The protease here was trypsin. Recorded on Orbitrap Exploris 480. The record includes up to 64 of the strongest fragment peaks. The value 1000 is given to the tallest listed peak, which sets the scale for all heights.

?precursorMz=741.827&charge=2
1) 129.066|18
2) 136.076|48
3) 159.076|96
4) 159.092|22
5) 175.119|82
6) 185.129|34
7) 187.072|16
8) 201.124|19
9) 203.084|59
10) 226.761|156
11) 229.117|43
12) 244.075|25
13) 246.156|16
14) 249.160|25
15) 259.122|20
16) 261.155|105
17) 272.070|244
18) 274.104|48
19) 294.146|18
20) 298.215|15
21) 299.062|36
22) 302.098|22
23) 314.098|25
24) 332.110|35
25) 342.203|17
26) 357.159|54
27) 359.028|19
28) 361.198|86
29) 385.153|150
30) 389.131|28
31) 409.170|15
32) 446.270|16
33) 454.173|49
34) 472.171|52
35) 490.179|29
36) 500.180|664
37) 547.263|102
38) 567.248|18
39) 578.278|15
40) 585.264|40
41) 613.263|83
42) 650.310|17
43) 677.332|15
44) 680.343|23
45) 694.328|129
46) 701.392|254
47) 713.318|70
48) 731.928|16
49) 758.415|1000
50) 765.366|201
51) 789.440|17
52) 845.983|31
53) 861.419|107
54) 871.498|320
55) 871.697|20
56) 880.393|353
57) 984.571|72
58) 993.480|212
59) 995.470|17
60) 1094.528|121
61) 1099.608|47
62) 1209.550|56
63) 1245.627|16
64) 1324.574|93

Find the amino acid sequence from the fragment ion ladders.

The precursor m/z of 741.827 at charge 2+ translates to a neutral mass of 1481.639 Da.

The y ladder begins at 19.018 (water plus a proton) and is read from the C-terminus:
y1 175.119: +156.101 = R
y2 361.198: +186.079 = W
y? 547.263: +186.065 = a gap that may be W, or A + D, or E + G (this step gives no order)
y? 694.328: +147.065 = F
y? 765.366: +71.038 = A
y? 880.393: +115.027 = D
y? 993.480: +113.087 = L/I
y? 1094.528: +101.048 = T
y? 1209.550: +115.022 = D
y? 1324.574: +115.024 = D
Going from the last y ion to the whole peptide (MH+): 158.07 = a gap that may be A + S, or G + T (this step gives no order)

We read the b series from the N-terminus, starting from a proton (1.007):
b2 159.076: +158.069 = a gap that may be A + S, or G + T (this step gives no order)
b3 274.104: +115.028 = D
b4 389.131: +115.027 = D
b5 490.179: +101.048 = T

Reading, N- to C-terminus: <gap 158.069>DDTLDAF<gap 186.065>WR (unresolved stretches are given as masses). L stands for leucine or isoleucine, which have the same mass.

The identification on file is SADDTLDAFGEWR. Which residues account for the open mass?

158.069: SA, 158.069 by calculation
186.065: GE, 186.064 by calculation
The whole peptide comes to 1481.642 Da, against 1481.639 measured.

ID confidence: 0.99
What each peak is:
880.39 y7
993.48 y8
765.37 y6
694.33 y5
1094.53 y9
547.26 y4
159.08 b2
1324.57 y11
361.20 y2
175.12 y1
1209.55 y10
472.17 b5-H2O
274.10 b3
332.11 int(DDT)
490.18 b5
389.13 b4
314.10 int(DDT-H2O)
302.10 int(ADD)
159.09 imm W